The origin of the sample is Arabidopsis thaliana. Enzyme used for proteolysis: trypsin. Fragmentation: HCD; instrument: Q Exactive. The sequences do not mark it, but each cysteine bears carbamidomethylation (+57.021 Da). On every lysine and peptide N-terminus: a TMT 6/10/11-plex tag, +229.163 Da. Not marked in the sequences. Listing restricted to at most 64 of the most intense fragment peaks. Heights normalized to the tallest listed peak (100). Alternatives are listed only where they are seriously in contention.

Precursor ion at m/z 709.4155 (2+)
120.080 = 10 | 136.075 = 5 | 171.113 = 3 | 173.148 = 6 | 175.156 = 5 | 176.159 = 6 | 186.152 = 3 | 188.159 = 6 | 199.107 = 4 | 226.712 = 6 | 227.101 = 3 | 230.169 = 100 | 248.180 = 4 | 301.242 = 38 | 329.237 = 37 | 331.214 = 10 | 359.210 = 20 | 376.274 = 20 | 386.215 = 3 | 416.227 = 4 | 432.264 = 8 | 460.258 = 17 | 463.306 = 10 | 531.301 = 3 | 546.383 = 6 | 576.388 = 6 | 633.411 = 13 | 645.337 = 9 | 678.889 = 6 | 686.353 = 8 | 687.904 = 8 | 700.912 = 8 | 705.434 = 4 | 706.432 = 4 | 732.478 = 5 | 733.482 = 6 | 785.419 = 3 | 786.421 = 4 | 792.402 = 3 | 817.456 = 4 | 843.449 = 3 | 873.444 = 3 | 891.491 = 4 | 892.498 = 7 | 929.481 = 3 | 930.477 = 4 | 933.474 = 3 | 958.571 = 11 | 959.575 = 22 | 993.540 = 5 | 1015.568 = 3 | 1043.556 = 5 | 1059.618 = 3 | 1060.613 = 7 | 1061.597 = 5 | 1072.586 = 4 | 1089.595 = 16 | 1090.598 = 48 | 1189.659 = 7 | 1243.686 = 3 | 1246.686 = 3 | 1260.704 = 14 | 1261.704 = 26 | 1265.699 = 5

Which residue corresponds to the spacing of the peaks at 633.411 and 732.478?
The gap amounts to 99.067; the matching residue is valine (V) at residue mass 99.068.

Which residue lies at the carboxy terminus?
K, that is, lysine.

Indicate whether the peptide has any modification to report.
No, nothing to report.

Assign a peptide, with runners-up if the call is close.
ETPEVSGLK [0.99]

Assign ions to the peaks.
376.274 = y1; 546.383 = y3; 633.411 = y4; 732.478 = y5; 958.571 = y7; 1059.618 = y8; 359.210 = b1; 460.258 = b2; 686.353 = b4; 785.419 = b5; 929.481 = b7; 331.214 = a1; 432.264 = a2; 230.169 = whole tag